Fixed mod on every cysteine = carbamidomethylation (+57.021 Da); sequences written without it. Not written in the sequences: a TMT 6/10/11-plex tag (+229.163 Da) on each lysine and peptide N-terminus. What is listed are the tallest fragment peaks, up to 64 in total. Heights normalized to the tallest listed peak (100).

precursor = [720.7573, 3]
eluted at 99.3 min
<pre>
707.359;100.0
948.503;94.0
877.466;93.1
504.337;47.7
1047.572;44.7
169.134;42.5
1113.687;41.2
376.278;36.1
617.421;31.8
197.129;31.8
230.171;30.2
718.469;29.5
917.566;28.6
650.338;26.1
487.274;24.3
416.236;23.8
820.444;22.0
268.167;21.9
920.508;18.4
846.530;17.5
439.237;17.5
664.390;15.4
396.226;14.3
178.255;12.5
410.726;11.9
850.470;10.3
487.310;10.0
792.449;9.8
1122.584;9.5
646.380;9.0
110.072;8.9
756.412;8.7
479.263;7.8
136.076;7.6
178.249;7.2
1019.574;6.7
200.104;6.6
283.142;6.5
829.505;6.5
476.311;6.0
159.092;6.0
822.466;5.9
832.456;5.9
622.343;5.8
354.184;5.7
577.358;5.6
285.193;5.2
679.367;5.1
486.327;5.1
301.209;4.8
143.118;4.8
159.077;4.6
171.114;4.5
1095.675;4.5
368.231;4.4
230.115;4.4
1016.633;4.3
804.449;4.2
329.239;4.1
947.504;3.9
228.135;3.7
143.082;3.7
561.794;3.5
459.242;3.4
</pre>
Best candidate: ADAYGLGAVPVAQTLQK (99%)
Molecular formula: C92[13C]8H164N22[15N]2O28
Precursor error: +6.7 ppm
Backbone bonds with an ion: 16 of 16
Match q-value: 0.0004
Observed mass: 2159.250 Da
Order not shown by the fragments: none
Identified fragments:
136.08 → imm Y
143.12 → internal GL-CO
169.13 → internal VP-CO
171.11 → internal GL
197.13 → internal VP
200.10 → internal AQ
228.14 → internal GLG
230.12 → internal QT
230.17 → intact tag
268.17 → internal AVP
301.21 → b1
376.28 → y1
396.23 → internal PVAQ
416.24 → b2
486.33 → y2-H2O
487.27 → b3
487.31 → y2-NH3
504.34 → y2
617.42 → y3
622.34 → a4
650.34 → b4
679.37 → a5
707.36 → b5
718.47 → y4
792.45 → a6
820.44 → b6
829.51 → y5-NH3
846.53 → y5
877.47 → b7
917.57 → y6
920.51 → a8
948.50 → b8
1016.63 → y7
1019.57 → a9
1047.57 → b9
1095.68 → y8-H2O
1113.69 → y8

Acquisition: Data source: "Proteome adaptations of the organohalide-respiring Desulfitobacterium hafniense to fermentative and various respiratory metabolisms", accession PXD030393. The biological material was derived from Desulfitobacterium hafniense DCB-2. Sample details: strain: DCB-2; material: cells; extract: OFF-Gel peptide fraction; fraction: 04. Digestion protease: trypsin. MS instrument: Orbitrap Fusion Lumos | fragmentation: HCD.